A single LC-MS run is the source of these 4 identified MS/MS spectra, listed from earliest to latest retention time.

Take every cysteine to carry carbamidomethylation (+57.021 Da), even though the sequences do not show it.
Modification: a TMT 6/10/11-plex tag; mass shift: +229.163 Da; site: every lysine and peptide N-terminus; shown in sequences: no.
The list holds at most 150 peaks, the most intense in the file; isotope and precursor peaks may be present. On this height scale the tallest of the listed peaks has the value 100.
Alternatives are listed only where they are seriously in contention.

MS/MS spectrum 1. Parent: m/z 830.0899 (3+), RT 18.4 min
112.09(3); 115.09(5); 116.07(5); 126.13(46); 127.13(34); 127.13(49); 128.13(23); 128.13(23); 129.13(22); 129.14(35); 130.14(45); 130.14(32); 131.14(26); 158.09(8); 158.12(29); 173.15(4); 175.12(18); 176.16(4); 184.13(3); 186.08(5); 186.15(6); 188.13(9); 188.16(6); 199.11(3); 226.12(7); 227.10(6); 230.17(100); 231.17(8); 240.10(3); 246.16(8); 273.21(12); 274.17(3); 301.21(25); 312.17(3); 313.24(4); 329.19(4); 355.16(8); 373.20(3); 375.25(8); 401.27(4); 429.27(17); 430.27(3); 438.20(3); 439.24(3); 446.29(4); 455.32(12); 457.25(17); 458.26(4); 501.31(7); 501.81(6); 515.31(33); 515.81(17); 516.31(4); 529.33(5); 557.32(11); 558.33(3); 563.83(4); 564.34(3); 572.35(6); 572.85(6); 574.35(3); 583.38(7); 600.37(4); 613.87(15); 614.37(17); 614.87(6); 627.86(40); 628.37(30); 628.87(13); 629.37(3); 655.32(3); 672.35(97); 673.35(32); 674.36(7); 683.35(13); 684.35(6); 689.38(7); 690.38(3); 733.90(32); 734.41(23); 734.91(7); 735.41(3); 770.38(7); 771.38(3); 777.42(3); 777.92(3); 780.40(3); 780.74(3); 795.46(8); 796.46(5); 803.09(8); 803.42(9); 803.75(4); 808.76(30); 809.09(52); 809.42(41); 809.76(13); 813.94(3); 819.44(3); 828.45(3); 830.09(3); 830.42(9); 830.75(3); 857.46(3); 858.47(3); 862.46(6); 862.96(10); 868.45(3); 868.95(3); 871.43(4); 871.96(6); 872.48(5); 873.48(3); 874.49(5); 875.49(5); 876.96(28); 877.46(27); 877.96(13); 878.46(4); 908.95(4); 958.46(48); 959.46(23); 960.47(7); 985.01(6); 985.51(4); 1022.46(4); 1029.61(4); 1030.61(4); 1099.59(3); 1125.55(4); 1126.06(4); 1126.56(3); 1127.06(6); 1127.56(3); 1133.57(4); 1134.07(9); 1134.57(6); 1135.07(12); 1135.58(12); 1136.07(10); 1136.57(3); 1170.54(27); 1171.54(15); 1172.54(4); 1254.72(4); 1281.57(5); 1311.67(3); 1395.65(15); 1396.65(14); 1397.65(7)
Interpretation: AQQDKPQPDSTSPEQM[Oxidation]AR, 0.99
Calculated monoisotopic mass: 2487.2429 Da
Precursor mass error: +2.0 ppm
Matched intensity: 78%
Assigned peaks:
| m/z | ion |
|---|---|
| 112.09 | imm. R-NH3 |
| 126.13 | reporter ion |
| 127.13 | reporter ion |
| 127.13 | reporter ion |
| 128.13 | reporter ion |
| 128.13 | reporter ion |
| 129.13 | reporter ion |
| 129.14 | reporter ion |
| 130.14 | reporter ion |
| 130.14 | reporter ion |
| 131.14 | reporter ion |
| 158.09 | y1-NH3 |
| 175.12 | y1 |
| 230.17 | intact tag |
| 231.17 | intact tag+i |
| 246.16 | y2 |
| 273.21 | a1 |
| 301.21 | b1 |
| 329.19 | y3-CH4SO |
| 355.16 | int PEQ |
| 401.27 | a2 |
| 429.27 | b2 |
| 430.27 | b2+i |
| 438.20 | int PQPD |
| 457.25 | y4-CH4SO |
| 458.26 | y4-CH4SO+i |
| 515.31 | b5^2 |
| 515.81 | b5^2+i |
| 516.31 | b5^2+2i |
| 529.33 | a3 |
| 557.32 | b3 |
| 558.33 | b3+i |
| 563.83 | b6^2 |
| 564.34 | b6^2+i |
| 583.38 | int KPQ |
| 627.86 | b7^2 |
| 628.37 | b7^2+i |
| 628.87 | b7^2+2i |
| 629.37 | b7^2+3i |
| 655.32 | b4-NH3 |
| 672.35 | b4 |
| 673.35 | b4+i |
| 674.36 | b4+2i |
| 683.35 | y6-CH4SO |
| 684.35 | y6-CH4SO+i |
| 733.90 | b9^2 |
| 734.41 | b9^2+i |
| 734.91 | b9^2+2i |
| 735.41 | b9^2+3i |
| 770.38 | y7-CH4SO |
| 771.38 | y7-CH4SO+i |
| 777.42 | b10^2 |
| 777.92 | b10^2+i |
| 808.76 | precursor-CH4SO^3 |
| 809.09 | precursor-CH4SO^3+i |
| 809.42 | precursor-CH4SO^3+2i |
| 809.76 | precursor-CH4SO^3+3i |
| 819.44 | b11-NH3^2 |
| 830.09 | precursor^3 |
| 862.46 | b12-H2O^2 |
| 862.96 | b12-NH3^2 |
| 871.43 | y8-CH4SO |
| 876.96 | y14-CH4SO^2 |
| 877.46 | y14-CH4SO^2+i |
| 877.96 | y14-CH4SO^2+2i |
| 878.46 | y14-CH4SO^2+3i |
| 908.95 | y14^2 |
| 958.46 | y9-CH4SO |
| 959.46 | y9-CH4SO+i |
| 960.47 | y9-CH4SO+2i |
| 1022.46 | y9 |
| 1029.61 | b5 |
| 1030.61 | b5+i |
| 1170.54 | y11-CH4SO |
| 1171.54 | y11-CH4SO+i |
| 1172.54 | y11-CH4SO+2i |
| 1254.72 | b7 |
| 1395.65 | y13-CH4SO |
| 1396.65 | y13-CH4SO+i |
| 1397.65 | y13-CH4SO+2i |

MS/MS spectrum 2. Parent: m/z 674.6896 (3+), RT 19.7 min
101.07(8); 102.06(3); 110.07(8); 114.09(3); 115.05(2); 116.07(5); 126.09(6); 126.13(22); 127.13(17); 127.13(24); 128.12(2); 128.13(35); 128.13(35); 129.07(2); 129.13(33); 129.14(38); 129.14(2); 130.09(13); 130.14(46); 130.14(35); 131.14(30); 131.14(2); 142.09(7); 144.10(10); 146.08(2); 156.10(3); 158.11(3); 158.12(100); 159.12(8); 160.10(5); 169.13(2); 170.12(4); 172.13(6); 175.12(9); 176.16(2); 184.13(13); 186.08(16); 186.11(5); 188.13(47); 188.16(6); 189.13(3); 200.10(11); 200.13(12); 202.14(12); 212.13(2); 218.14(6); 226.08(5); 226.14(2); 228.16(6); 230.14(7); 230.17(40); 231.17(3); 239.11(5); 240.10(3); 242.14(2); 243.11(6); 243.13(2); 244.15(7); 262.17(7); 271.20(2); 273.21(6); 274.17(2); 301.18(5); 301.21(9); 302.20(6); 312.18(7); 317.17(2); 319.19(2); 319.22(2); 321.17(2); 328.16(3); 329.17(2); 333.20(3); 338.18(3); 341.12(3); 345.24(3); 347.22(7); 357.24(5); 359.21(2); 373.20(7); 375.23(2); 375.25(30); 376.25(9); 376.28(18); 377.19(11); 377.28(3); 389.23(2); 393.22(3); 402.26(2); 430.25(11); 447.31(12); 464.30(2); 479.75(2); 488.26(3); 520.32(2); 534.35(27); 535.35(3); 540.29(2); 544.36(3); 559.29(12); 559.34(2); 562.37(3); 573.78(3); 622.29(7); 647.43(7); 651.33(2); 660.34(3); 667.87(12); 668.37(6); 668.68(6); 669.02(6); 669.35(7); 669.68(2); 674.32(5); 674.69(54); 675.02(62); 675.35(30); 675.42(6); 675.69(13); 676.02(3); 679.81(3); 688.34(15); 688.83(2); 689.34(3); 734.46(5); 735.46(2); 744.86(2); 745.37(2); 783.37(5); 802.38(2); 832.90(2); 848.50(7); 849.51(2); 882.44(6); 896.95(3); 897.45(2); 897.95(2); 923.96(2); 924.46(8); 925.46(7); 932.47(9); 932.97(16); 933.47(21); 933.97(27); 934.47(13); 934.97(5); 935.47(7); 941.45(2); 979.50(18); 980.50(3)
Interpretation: AEEENRSENSLSAK, 0.99
Calculated monoisotopic mass: 2021.0431 Da
Precursor mass error: +1.9 ppm
Matched intensity: 50%
Assigned peaks:
| m/z | ion |
|---|---|
| 102.06 | imm. E |
| 126.13 | reporter ion |
| 127.13 | reporter ion |
| 127.13 | reporter ion |
| 128.12 | reporter ion |
| 128.13 | reporter ion |
| 128.13 | reporter ion |
| 129.13 | reporter ion |
| 129.14 | reporter ion |
| 129.14 | reporter ion |
| 130.14 | reporter ion |
| 130.14 | reporter ion |
| 131.14 | reporter ion |
| 131.14 | reporter ion |
| 230.17 | intact tag |
| 231.17 | intact tag+i |
| 273.21 | a1 |
| 301.21 | b1 |
| 376.28 | y1 |
| 377.28 | y1+i |
| 402.26 | a2 |
| 430.25 | b2 |
| 447.31 | y2 |
| 479.75 | b6^2 |
| 534.35 | y3 |
| 535.35 | y3+i |
| 559.29 | b3 |
| 647.43 | y4 |
| 660.34 | a4 |
| 667.87 | y10^2 |
| 668.37 | y10^2+i |
| 668.68 | precursor-H2O^3 |
| 669.02 | precursor-H2O^3+i |
| 669.35 | precursor-H2O^3+2i |
| 669.68 | precursor-H2O^3+3i |
| 674.69 | precursor^3 |
| 675.02 | precursor^3+i |
| 675.35 | precursor^3+2i |
| 675.69 | precursor^3+3i |
| 679.81 | b10-NH3^2 |
| 688.34 | b4 |
| 689.34 | b4+i |
| 734.46 | y5 |
| 735.46 | y5+i |
| 744.86 | b11^2 |
| 745.37 | b11^2+i |
| 802.38 | b5 |
| 848.50 | y6 |
| 849.51 | y6+i |
| 941.45 | b6-NH3 |

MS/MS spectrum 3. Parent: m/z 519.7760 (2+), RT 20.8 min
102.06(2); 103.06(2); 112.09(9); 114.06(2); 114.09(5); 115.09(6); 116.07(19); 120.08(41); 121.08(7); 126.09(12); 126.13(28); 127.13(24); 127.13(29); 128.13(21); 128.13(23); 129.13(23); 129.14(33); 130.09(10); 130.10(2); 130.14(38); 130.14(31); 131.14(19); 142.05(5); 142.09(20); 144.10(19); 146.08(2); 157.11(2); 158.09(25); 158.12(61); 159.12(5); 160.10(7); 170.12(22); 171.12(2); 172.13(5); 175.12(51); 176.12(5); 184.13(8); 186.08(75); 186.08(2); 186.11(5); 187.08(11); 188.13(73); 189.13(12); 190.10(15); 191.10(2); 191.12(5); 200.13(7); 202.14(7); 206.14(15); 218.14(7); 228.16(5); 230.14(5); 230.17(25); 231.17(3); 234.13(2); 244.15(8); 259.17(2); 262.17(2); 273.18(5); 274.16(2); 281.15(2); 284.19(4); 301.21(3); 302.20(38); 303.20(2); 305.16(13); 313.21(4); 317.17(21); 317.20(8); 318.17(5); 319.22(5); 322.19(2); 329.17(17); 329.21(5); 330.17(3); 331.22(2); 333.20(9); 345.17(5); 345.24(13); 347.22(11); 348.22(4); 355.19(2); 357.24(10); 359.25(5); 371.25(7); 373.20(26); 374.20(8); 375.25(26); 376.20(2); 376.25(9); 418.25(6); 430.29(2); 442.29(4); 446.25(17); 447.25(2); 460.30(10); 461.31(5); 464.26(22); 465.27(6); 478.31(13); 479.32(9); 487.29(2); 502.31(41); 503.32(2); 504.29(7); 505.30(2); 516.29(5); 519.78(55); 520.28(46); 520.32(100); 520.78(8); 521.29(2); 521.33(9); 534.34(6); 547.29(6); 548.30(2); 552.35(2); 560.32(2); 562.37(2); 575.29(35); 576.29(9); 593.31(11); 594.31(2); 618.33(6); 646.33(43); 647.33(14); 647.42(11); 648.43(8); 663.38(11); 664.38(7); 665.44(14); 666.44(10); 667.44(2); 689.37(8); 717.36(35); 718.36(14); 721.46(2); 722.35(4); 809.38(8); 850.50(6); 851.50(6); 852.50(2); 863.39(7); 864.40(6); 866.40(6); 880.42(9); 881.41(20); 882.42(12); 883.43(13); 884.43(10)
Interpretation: SEEAAFR, 0.99
Calculated monoisotopic mass: 1037.5345 Da
Precursor mass error: +2.9 ppm
Matched intensity: 42%
Assigned peaks:
| m/z | ion |
|---|---|
| 102.06 | imm. E |
| 112.09 | imm. R-NH3 |
| 120.08 | imm. F |
| 121.08 | imm. F+i |
| 126.13 | reporter ion |
| 127.13 | reporter ion |
| 127.13 | reporter ion |
| 128.13 | reporter ion |
| 128.13 | reporter ion |
| 129.13 | reporter ion |
| 129.14 | reporter ion |
| 130.14 | reporter ion |
| 130.14 | reporter ion |
| 131.14 | reporter ion |
| 157.11 | y1-H2O |
| 158.09 | y1-NH3 |
| 175.12 | y1 |
| 176.12 | y1+i |
| 230.17 | intact tag |
| 231.17 | intact tag+i |
| 305.16 | y2-NH3 |
| 317.20 | b1 |
| 322.19 | y2 |
| 376.20 | y3-NH3 |
| 418.25 | a2 |
| 446.25 | b2 |
| 447.25 | b2+i |
| 464.26 | y4 |
| 465.27 | y4+i |
| 519.78 | precursor^2 |
| 520.28 | precursor^2+i |
| 520.78 | precursor^2+2i |
| 547.29 | a3 |
| 548.30 | a3+i |
| 575.29 | b3 |
| 576.29 | b3+i |
| 593.31 | y5 |
| 594.31 | y5+i |
| 618.33 | a4 |
| 646.33 | b4 |
| 647.33 | b4+i |
| 689.37 | a5 |
| 717.36 | b5 |
| 718.36 | b5+i |
| 722.35 | y6 |

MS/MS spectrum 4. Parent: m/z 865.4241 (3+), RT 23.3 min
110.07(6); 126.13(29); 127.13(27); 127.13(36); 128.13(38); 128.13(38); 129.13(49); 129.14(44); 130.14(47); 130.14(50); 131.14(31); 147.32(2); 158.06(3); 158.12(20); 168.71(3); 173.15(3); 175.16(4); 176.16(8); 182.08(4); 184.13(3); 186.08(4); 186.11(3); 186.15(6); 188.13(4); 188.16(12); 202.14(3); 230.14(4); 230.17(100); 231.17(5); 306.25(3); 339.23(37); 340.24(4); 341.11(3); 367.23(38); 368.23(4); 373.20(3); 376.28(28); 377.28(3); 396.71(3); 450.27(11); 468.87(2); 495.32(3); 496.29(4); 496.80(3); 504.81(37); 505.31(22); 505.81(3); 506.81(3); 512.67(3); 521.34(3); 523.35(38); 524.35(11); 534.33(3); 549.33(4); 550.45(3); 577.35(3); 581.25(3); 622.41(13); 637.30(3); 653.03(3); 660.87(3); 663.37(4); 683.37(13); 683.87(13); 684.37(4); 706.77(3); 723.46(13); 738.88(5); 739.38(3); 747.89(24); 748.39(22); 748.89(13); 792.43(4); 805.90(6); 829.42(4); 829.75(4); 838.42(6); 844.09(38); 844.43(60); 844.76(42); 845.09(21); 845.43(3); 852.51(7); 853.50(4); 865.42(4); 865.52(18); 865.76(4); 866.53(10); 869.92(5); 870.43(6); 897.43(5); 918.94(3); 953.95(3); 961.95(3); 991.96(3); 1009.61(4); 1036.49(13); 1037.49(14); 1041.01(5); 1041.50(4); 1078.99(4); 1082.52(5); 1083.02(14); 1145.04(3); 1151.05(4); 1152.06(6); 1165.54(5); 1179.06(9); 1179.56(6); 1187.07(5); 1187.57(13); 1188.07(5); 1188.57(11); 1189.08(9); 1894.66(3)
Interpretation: HM[Oxidation]VNEEDENQDRETVFK, 0.99
Calculated monoisotopic mass: 2593.2484 Da
Precursor mass error: +0.8 ppm
Matched intensity: 78%
Assigned peaks:
| m/z | ion |
|---|---|
| 110.07 | imm. H |
| 126.13 | reporter ion |
| 127.13 | reporter ion |
| 127.13 | reporter ion |
| 128.13 | reporter ion |
| 128.13 | reporter ion |
| 129.13 | reporter ion |
| 129.14 | reporter ion |
| 130.14 | reporter ion |
| 130.14 | reporter ion |
| 131.14 | reporter ion |
| 230.17 | intact tag |
| 231.17 | intact tag+i |
| 339.23 | a1 |
| 340.24 | a1+i |
| 367.23 | b1 |
| 368.23 | b1+i |
| 376.28 | y1 |
| 377.28 | y1+i |
| 450.27 | b2-CH4SO |
| 496.29 | y6-NH3^2 |
| 496.80 | y6-NH3^2+i |
| 504.81 | y6^2 |
| 505.31 | y6^2+i |
| 505.81 | y6^2+2i |
| 523.35 | y2 |
| 524.35 | y2+i |
| 549.33 | b3-CH4SO |
| 622.41 | y3 |
| 663.37 | b4-CH4SO |
| 683.37 | y9^2 |
| 683.87 | y9^2+i |
| 684.37 | y9^2+2i |
| 723.46 | y4 |
| 738.88 | y10-H2O^2 |
| 739.38 | y10-H2O^2+i |
| 747.89 | y10^2 |
| 748.39 | y10^2+i |
| 748.89 | y10^2+2i |
| 792.43 | b5-CH4SO |
| 844.09 | precursor-CH4SO^3 |
| 844.43 | precursor-CH4SO^3+i |
| 844.76 | precursor-CH4SO^3+2i |
| 845.09 | precursor-CH4SO^3+3i |
| 852.51 | y5 |
| 869.92 | y12^2 |
| 870.43 | y12^2+i |
| 1036.49 | b7-CH4SO |
| 1037.49 | b7-CH4SO+i |
| 1041.01 | y15^2 |
| 1165.54 | b8-CH4SO |

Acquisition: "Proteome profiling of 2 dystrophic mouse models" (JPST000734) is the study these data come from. Species of origin: Mus musculus. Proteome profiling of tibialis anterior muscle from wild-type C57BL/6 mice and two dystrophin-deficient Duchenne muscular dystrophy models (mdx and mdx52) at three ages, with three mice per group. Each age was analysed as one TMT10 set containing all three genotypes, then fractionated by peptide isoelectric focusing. Proteins were cut into peptides with trypsin. Which instrument and fragmentation? Q Exactive and HCD.